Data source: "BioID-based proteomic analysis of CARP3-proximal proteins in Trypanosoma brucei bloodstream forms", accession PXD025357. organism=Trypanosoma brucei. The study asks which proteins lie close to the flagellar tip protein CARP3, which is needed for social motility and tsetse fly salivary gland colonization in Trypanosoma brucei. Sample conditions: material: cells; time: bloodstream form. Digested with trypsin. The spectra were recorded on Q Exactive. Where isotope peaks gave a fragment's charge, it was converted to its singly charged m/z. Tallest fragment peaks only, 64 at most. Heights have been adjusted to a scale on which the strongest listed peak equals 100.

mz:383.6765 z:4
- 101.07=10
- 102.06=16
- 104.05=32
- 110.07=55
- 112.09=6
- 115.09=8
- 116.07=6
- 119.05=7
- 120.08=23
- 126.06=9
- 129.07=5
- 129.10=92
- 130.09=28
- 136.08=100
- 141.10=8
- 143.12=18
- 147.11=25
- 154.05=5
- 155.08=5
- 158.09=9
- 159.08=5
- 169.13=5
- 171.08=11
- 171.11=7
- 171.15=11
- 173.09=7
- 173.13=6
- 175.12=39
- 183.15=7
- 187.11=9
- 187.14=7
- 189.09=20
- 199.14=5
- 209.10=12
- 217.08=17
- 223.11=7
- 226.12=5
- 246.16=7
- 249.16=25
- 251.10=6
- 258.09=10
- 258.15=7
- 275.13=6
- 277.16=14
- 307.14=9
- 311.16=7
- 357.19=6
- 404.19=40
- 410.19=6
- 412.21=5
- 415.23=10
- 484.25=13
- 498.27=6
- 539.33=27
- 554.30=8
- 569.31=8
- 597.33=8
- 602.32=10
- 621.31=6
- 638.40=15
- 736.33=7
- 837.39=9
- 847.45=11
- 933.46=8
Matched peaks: 147.11 [y1 +K] | 484.25 [y4 +HAE] | 621.31 [y5 +H] | 311.16 [y5++] | 736.33 [y6 +D] | 837.39 [y7 +T] | 277.16 [b2 +IY] | 129.10 [y1-H2O] | 130.09 [y1-NH3] | 258.15 [y2-H2O] | 410.19 [y7-H2O++] | 249.16 [a2] | 102.06 [immonium E] | 104.05 [immonium M] | 110.07 [immonium H] | 136.08 [immonium Y]
ID: IYSEMATDHHAEK
Reliability: 99%
Calculated mass: 1530.6773 Da | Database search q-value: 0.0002 | From protein: FYVE-type domain-containing protein (Tb09.211.1950, Q38DV9) | Taxon: Trypanosoma brucei | Precursor neutral mass: 1530.677 Da